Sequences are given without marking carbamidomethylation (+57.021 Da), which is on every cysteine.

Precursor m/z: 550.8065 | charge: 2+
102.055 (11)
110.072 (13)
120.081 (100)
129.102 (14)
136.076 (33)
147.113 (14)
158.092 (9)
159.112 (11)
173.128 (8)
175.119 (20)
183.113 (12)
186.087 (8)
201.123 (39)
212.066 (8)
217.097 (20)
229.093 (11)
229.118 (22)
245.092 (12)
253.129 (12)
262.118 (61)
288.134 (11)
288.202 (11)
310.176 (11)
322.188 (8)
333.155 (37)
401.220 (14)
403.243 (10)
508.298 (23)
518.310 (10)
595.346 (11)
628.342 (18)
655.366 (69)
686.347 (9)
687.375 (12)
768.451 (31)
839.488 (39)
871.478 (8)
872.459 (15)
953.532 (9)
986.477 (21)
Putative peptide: FNALFVRPH [near certain, 99%]
Mods: none | Monoisotopic mass: 1099.5927 Da | Precursor mass error: +5.2 ppm | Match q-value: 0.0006 | Taxon: Homo sapiens | Peptide ends: one end was not made by the enzyme | Order not fixed by the main ion series: V6-R7, P8-H9
Explained peaks: [(110.072, "immonium H"), (120.081, "immonium F"), (158.092, "int. NA-CO"), (186.087, "int. NA"), (245.092, "b2-NH3"), (253.129, "y2"), (262.118, "b2"), (333.155, "b3"), (403.243, "int. FVR"), (508.298, "y4"), (655.366, "y5"), (768.451, "y6"), (839.488, "y7"), (953.532, "y8")]

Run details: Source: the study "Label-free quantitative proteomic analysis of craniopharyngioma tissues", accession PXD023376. The biological source of the sample is Homo sapiens. Recorded for this sample: material: tumor tissue; clinical group: adamantinomatous craniopharyngioma. Proteolytic enzyme: trypsin. Which instrument and fragmentation? Q Exactive Plus and HCD.